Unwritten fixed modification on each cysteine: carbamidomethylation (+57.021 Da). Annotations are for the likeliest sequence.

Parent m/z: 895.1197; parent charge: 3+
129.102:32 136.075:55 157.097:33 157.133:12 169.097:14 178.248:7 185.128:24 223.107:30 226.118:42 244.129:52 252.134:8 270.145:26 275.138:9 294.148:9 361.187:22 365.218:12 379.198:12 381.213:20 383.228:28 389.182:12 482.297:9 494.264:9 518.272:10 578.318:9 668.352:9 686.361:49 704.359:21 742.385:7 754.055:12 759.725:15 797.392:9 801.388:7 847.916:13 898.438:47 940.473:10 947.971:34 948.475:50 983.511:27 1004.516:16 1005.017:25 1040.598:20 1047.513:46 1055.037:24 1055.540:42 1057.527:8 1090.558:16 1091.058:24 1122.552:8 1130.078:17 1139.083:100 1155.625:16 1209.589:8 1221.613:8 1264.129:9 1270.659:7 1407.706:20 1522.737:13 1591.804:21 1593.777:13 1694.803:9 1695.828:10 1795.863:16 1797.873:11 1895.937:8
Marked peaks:
mz,ion
381.213,y3 +SFK
518.272,y4 +H
686.361,y6 +PA
1040.598,y9 +RVV
1155.625,y10 +D
578.318,y10++
1270.659,y11 +D
1407.706,y12 +H
704.359,y12++
1522.737,y13 +D
1593.777,y14 +A
797.392,y14++
847.916,y15++ +T
1795.863,y16 +T
898.438,y16++
947.971,y17++ +V
1004.516,y18++ +L
1055.037,y19++ +T
1139.083,y21++ +PA
1264.129,y23++ +SY
157.097,b2 +GV
244.129,b3 +S
668.352,y6-H2O
1130.078,y21-H2O++
226.118,b3-H2O
389.182,b4-H2O
129.102,a2
169.097,int(PA)
252.134,int(PAT-H2O)
270.145,int(PAT)
383.228,int(PATL)
482.297,int(PATLV)
136.075,imm Y
948.475,y17++ 13C
1005.017,y18++ 13C
1055.540,y19++ 13C
Putative peptide: GVSYPATLVTTADHDDRVVPAHSFK
Posterior probability: 0.99
PTMs: none; Formula: C119H183N33O38; Share of listed intensity explained: 70%; Observed mass: 2682.337 Da; Stretches of unproven order: G1-V2, P5-A6, R17-V19, P20-A21, S23-K25

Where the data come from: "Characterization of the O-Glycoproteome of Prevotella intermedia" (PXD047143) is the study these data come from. The origin of the sample is Prevotella intermedia ATCC 25611 = DSM 20706. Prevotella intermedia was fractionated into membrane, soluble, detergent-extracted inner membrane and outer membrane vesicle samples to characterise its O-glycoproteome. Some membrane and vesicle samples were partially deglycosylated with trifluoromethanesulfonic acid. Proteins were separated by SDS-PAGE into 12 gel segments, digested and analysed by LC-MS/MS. Recorded for this sample: strain: ATCC 25611. The digest was prepared with trypsin. The peptides were measured on Orbitrap Fusion Lumos.